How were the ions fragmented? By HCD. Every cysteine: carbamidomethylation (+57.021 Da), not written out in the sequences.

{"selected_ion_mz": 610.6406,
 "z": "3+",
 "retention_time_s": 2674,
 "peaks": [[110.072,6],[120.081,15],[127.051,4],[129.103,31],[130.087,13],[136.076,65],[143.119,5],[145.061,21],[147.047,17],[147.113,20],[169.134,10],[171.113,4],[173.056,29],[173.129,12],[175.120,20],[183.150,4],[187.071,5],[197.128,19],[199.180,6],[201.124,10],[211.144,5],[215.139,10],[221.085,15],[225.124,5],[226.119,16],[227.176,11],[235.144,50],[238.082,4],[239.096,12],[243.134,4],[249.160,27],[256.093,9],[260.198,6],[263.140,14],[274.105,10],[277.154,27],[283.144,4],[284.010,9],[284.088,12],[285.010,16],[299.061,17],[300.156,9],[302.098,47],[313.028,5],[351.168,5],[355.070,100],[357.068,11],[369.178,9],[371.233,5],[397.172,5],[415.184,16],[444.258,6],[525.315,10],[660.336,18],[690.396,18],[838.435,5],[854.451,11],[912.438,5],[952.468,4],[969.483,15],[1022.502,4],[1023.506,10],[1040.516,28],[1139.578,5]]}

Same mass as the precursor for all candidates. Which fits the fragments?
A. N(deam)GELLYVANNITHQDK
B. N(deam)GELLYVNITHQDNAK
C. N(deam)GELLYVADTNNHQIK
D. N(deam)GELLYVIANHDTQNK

C. b and y ions matched in the spectrum: 7 for A, 6 for B, 10 for C and 6 for D.

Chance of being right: 99%
Assignments: 110.072 imm. H, 129.103 y1-H2O, 130.087 y1-NH3, 136.076 imm. Y, 145.061 a2, 147.113 y1, 173.056 b2, 260.198 y2, 274.105 a3, 284.088 b3-H2O, 300.156 internal GEL, 302.098 b3, 371.233 y3-NH3, 397.172 b4-H2O, 415.184 b4, 525.315 y4, 854.451 y7, 969.483 y8, 1022.502 y9-H2O, 1040.516 y9, 1139.578 y10